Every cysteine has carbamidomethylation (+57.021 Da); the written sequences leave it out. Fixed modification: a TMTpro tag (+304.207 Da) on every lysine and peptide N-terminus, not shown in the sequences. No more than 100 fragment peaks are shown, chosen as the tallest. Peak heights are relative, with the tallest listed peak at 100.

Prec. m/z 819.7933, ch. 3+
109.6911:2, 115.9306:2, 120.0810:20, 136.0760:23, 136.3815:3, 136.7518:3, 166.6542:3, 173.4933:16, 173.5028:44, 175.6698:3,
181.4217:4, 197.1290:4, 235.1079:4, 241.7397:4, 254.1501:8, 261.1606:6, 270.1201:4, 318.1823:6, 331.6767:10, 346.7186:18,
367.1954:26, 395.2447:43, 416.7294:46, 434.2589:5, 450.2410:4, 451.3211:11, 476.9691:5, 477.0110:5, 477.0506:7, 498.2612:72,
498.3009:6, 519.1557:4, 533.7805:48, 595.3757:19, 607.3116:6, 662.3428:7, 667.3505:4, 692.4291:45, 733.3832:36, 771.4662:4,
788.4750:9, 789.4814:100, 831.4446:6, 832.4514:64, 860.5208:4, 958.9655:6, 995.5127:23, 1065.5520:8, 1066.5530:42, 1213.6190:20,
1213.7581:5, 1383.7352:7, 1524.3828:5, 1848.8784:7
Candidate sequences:
* ENNAVYAFLGLTAPPGSK	99%
Chemical formula: C100[13C]14H179N23[15N]4O32
Precursor error: +0.8 ppm
Matched intensity: 56%
Protein's organism: Mus musculus
Order not shown by the fragments: L9-G10, L11-T12, G16-S17
Fragment matches: 120.0810 (imm F), 136.0760 (imm Y), 235.1079 (internal-YA), 261.1606 (internal-FL), 318.1823 (internal-FLG), 346.7186 (y4^2), 395.2447 (y5^2), 434.2589 (b1), 451.3211 (y1), 595.3757 (y3), 662.3428 (b3), 692.4291 (y4), 733.3832 (b4), 771.4662 (y5-18), 789.4814 (y5), 832.4514 (b5), 860.5208 (y6), 995.5127 (b6), 1066.5530 (b7), 1213.6190 (b8), 1383.7352 (b10)

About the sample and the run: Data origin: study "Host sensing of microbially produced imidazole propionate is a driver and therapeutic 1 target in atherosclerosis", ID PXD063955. Sample from Mus musculus. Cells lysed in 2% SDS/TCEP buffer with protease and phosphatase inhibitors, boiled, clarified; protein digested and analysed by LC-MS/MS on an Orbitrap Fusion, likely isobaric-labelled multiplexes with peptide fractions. The protein sample was treated with trypsin for digestion. The measurements used Orbitrap Fusion as the mass spectrometer and HCD for fragmentation.